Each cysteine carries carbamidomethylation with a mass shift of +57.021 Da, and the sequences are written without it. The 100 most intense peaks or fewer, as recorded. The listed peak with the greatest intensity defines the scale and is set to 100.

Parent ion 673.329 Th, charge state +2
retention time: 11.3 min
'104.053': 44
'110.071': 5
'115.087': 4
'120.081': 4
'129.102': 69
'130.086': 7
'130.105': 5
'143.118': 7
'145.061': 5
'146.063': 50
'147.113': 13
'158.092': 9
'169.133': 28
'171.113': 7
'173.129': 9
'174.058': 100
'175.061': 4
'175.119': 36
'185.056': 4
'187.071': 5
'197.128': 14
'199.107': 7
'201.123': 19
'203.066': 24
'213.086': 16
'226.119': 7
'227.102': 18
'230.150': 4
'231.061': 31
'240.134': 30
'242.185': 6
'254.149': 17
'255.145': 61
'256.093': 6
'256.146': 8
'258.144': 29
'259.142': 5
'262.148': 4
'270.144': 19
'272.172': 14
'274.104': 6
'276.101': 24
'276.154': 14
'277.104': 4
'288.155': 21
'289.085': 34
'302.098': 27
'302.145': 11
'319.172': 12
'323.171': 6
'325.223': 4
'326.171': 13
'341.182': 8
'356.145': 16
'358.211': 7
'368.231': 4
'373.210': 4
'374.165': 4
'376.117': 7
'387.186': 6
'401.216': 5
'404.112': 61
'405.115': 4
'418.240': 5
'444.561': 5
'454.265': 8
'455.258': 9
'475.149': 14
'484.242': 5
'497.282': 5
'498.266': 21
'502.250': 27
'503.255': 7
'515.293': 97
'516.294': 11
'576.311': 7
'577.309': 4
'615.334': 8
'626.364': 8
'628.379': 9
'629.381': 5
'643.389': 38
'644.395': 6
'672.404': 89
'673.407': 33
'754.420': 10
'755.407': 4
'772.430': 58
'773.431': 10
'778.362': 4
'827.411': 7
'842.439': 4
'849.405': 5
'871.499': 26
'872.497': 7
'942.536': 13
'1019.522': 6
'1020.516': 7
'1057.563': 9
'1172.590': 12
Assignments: 174.06 b(1), 515.29 y(5), 404.11 b(3), 772.43 y(7), 146.06 a(1), 104.05 Imm-M, 643.39 y(6), 175.12 y(1), 289.09 b(2), 231.06 int DD, 240.13 int EK-H2O, 258.14 int EK, 169.13 int PV-CO, 302.10 int DDA, 871.50 y(8), 203.07 int DD-CO, 498.27 y(5)-NH3, 254.15 int PVG, 197.13 int PV, 475.15 b(4), 942.54 y(9), 319.17 y(3), 1172.59 y(11), 302.15 y(3)-NH3, 516.29 y(5) M+1, 773.43 y(7) M+1, 754.42 y(7)-H2O, 1057.56 y(10), 158.09 y(1)-NH3, 341.18 int PVGS, 626.36 y(6)-NH3, 454.27 int VEKP, 171.11 int AV, 872.50 y(8) M+1, 376.12 a(3), 143.12 int AV-CO, 644.40 y(6) M+1, 145.06 int GS, 187.07 int DA, 418.24 y(4), 497.28 y(5)-H2O, 401.22 y(4)-NH3, 755.41 y(7)-NH3, 230.15 int EK-CO, 175.06 b(1) M+1, 405.12 b(3) M+1, 262.15 y(2), 325.22 int KPV
Candidates, best first:
1) [Acetyl]-MDDAVEKPVGSR (confidence 0.99)
Modified residues: acetylation on the N-terminus
Calculated monoisotopic mass: 1344.6344 Da
Explained intensity: 59%
Bonds covered: 11 of 11
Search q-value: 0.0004

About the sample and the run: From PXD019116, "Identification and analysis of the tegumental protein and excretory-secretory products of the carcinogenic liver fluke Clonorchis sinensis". Species listed for the study: Rattus norvegicus and Clonorchis sinensis. Experimental condition: time: adult stage. Cleaved with trypsin. The instrument was LTQ Orbitrap Elite.